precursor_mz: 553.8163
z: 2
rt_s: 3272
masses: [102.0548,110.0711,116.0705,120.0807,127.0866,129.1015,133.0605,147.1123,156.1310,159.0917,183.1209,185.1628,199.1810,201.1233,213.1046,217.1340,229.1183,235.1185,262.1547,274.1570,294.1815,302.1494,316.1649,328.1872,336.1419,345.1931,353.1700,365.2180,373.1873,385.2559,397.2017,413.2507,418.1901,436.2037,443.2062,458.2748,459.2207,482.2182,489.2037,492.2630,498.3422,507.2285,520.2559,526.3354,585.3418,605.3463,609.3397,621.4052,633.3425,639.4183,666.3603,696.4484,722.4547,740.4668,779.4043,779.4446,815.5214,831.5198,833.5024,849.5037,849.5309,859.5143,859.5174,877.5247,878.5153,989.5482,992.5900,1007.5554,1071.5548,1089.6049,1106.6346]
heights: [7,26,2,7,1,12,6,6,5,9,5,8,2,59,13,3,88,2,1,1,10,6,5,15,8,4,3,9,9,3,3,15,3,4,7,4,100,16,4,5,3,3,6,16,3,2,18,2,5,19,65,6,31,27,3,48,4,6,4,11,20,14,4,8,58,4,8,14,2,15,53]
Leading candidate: VEVLGPFAFK
Confidence: firm
Chemical formula: C55H83N11O13 | Monoisotopic mass: 1105.6172 Da | Error: +0.8 ppm | Explained intensity: 45% | Precursor neutral mass: 1105.618 Da | Order not fixed by the main ion series: P6-F7
What each peak is: imm E at 102.0548, imm F at 120.0807, y1-H2O at 129.1015, y1 at 147.1123, a2 at 201.1233, b2 at 229.1183, y2 at 294.1815, GPF internal at 302.1494, PFA internal at 316.1649, b3 at 328.1872, y3 at 365.2180, GPFA internal at 373.1873, y5 at 609.3397, y6 at 666.3603, y7 at 779.4446, y8 at 878.5153, y9-H2O at 989.5482, y9 at 1007.5554

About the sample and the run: Protease for the digest: trypsin.